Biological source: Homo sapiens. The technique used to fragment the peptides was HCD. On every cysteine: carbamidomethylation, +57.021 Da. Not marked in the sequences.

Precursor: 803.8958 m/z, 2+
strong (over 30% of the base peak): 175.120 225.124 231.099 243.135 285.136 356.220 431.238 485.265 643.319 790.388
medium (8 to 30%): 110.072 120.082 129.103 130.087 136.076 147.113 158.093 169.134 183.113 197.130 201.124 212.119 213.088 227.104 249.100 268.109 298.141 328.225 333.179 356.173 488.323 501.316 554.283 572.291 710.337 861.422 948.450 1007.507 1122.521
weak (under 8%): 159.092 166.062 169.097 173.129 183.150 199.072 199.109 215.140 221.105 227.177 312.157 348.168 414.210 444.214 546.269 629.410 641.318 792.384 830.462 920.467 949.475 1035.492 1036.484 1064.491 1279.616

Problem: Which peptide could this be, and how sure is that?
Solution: (ac)-SILESSSAFPDNAAR - 99%

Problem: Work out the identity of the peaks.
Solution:
- 120.082: F immonium
- 158.093: y1-NH3
- 175.120: y1
- 213.088: int(PD)
- 215.140: a2
- 225.124: b2-H2O
- 227.177: int(IL)
- 243.135: b2
- 328.225: a3
- 356.220: b3
- 414.210: y4-NH3
- 431.238: y4
- 485.265: b4
- 546.269: y5
- 554.283: b5-H2O
- 572.291: b5
- 641.318: b6-H2O
- 643.319: y6
- 790.388: y7
- 861.422: y8
- 948.450: y9
- 1035.492: y10
- 1122.521: y11

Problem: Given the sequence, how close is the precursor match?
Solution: By calculation the m/z is 803.8890, which means an error of +8.4 ppm.

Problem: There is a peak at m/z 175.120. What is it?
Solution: The annotation at m/z 175.120 is y1, which stands for the last residue (R), charge 1+.